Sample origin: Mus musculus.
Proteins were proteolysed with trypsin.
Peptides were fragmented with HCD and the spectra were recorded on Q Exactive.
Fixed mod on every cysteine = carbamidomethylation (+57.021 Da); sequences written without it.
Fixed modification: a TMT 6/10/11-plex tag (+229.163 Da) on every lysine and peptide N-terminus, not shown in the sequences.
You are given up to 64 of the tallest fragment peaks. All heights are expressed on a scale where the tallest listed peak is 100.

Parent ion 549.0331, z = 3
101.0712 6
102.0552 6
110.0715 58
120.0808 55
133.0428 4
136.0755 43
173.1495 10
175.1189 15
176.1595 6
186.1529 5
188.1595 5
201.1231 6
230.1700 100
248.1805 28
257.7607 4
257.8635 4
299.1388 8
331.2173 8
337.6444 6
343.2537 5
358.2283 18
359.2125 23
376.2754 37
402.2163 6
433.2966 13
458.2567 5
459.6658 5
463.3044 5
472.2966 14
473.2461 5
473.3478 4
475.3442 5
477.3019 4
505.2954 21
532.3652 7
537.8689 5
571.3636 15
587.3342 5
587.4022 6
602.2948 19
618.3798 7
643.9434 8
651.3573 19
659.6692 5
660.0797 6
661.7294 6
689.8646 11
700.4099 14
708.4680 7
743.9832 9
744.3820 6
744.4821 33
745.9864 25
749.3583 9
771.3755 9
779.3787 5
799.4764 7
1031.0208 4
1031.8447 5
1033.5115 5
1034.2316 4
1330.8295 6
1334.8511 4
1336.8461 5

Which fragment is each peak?
y1 +K at 376.28, y4++ +VIK at 473.35, y5++ +E at 537.87, y6++ +V at 587.40, y7++ +L at 643.94, b1 +E at 359.21, b2 +L at 472.30, b3 +V at 571.36, b4 +E at 700.41, b5 +V at 799.48, a1 at 331.22, imm(E) at 102.06, tag ion at 230.17

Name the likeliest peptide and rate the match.
ELVEVIKK
Match probability: 99%

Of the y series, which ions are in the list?
y1, y4, y5, y6 and y7.

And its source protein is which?
Inositol 1,4,5-trisphosphate-gated calcium channel ITPR1 (Itpr1, P11881), residues 2119 to 2126.